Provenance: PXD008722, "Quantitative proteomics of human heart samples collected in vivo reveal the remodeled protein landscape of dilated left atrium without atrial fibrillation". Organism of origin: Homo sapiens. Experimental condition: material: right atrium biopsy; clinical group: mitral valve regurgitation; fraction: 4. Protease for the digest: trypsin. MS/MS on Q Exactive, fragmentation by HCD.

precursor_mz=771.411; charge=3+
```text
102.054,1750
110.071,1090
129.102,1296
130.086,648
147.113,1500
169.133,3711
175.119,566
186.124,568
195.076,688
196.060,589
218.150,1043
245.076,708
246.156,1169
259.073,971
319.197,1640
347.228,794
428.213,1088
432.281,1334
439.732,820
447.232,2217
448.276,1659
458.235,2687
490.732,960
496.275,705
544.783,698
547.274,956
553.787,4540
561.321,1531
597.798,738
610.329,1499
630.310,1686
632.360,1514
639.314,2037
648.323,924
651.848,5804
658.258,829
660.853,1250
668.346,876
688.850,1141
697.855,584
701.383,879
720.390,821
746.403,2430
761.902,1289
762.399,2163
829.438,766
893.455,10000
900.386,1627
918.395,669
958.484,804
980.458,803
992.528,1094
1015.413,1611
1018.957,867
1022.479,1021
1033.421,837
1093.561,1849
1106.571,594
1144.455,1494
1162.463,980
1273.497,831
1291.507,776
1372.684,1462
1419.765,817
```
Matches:
- RLQNAHTGLDLTVPQHQEVR, probability 99%
Mods: none | Theoretical neutral mass: 2311.2145 Da | Matched intensity: 41% | Backbone bonds with an ion: 10 of 19 | Source protein: HCLS1-binding protein 3 (HS1BP3, Q53T59) | Position in protein: 12-31 | Precursor neutral mass: 2311.211 Da | Residues whose order the peaks leave open: R1-H6, P14-Q15, H16-V19
Peaks accounted for:
```text
102.054,1750 E immonium
110.071,1090 H immonium
129.102,1296 ?
130.086,648 ?
147.113,1500 ?
169.133,3711 ?
175.119,566 y1
186.124,568 ?
195.076,688 ?
196.060,589 ?
218.150,1043 ?
245.076,708 ?
246.156,1169 ?
259.073,971 ?
319.197,1640 ?
347.228,794 ?
428.213,1088 ?
432.281,1334 ?
439.732,820 b8++
447.232,2217 y7++
448.276,1659 ?
458.235,2687 ?
490.732,960 ?
496.275,705 b9++
544.783,698 b10-H2O++
547.274,956 ?
553.787,4540 b10++
561.321,1531 ?
597.798,738 ?
610.329,1499 b11++
630.310,1686 ?
632.360,1514 ?
639.314,2037 ?
648.323,924 ?
651.848,5804 b12-H2O++
658.258,829 ?
660.853,1250 b12++
668.346,876 y5
688.850,1141 ?
697.855,584 ?
701.383,879 b13-H2O++
720.390,821 b6
746.403,2430 y13++
761.902,1289 ?
762.399,2163 ?
829.438,766 ?
893.455,10000 y7
900.386,1627 ?
918.395,669 ?
958.484,804 ?
980.458,803 ?
992.528,1094 y8
1015.413,1611 ?
1018.957,867 ?
1022.479,1021 ?
1033.421,837 ?
1093.561,1849 ?
1106.571,594 b10
1144.455,1494 ?
1162.463,980 ?
1273.497,831 ?
1291.507,776 ?
1372.684,1462 ?
1419.765,817 b13
```
Likely also present: EM[+15.9949]NERLEDEEEM[+15.9949]NAELTAK (3+, m/z 771.67): y1 147.113, y2 218.150, y3 319.197, y4 432.281, y5 561.321, y6 632.360, b7 918.395, y9 1022.479, b8 1033.421, b9 1162.463, b10 1291.507